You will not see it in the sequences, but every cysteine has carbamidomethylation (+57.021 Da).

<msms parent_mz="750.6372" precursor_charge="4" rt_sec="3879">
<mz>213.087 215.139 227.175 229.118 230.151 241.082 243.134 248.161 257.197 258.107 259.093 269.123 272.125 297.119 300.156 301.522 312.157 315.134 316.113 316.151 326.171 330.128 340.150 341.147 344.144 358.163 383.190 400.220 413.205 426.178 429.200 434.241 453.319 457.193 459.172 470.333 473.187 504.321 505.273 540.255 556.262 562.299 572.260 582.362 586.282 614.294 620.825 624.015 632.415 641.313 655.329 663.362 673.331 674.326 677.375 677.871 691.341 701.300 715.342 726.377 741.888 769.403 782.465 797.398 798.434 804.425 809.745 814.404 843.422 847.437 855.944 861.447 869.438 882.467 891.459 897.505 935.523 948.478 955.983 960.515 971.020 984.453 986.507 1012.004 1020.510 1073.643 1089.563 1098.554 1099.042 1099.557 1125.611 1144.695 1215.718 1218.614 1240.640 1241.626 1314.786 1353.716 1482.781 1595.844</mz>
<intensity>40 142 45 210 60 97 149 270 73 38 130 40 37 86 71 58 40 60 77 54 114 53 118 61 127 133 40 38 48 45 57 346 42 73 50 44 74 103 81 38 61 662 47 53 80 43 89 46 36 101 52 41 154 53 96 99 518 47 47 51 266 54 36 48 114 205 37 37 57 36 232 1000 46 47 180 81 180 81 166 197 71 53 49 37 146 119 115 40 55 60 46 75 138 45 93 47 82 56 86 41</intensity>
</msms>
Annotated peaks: 215.14: int LE-CO, 229.12: int VE, 230.15: y2-H2O, 241.08: int EE-H2O, 243.13: int LE, 248.16: y2, 257.20: b2, 258.11: int EGA, 259.09: int EE, 300.16: int IDA, 316.11: int DAE, 316.15: int VES, 326.17: int PVE, 330.13: int AEE, 340.15: int DLE-H2O, 344.14: int DLD, 358.16: int DLE, 413.21: int PVES, 429.20: int EIDA, 434.24: y3, 453.32: b4, 459.17: int DLDD, 473.19: int DDLE, 505.27: y4, 562.30: y5, 582.36: b5, 620.83: b11++, 641.31: int PVESLD, 673.33: y6-H2O, 677.38: b12++, 677.87: b12++ iso1, 691.34: y6, 741.89: b13++, 798.43: b14++, 804.43: y7, 847.44: b15-NH3++, 855.94: b15++, 861.45: y8, 882.47: b16-H2O++, 891.46: b16++, 897.51: b8, 955.98: b17++, 960.52: y9, 1012.00: b18-NH3++, 1020.51: b18++, 1089.56: y10, 1098.55: b20++, 1125.61: b10, 1218.61: y11, 1240.64: b11, 1353.72: b12, 1482.78: b13, 1595.84: b14
Rank 1: KKPVESLDLDDLEIDAEEVGLEGAWTK (0.99)
Modifications: none | Elemental formula: C132H211N31O48 | Calculated mass: 2998.5023 Da | Mass error: +5.8 ppm | Share of listed intensity explained: 73% | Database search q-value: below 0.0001 | Residues the ladder does not order: P3-V4, S6-D8, L9-D10, T26-K27

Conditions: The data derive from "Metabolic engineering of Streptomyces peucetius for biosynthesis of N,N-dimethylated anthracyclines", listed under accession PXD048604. The specimen is from Streptomyces peucetius subsp. caesius. Peptides were generated by digestion with trypsin. The fragmentation method was HCD, and the measurements were made on Q Exactive HF.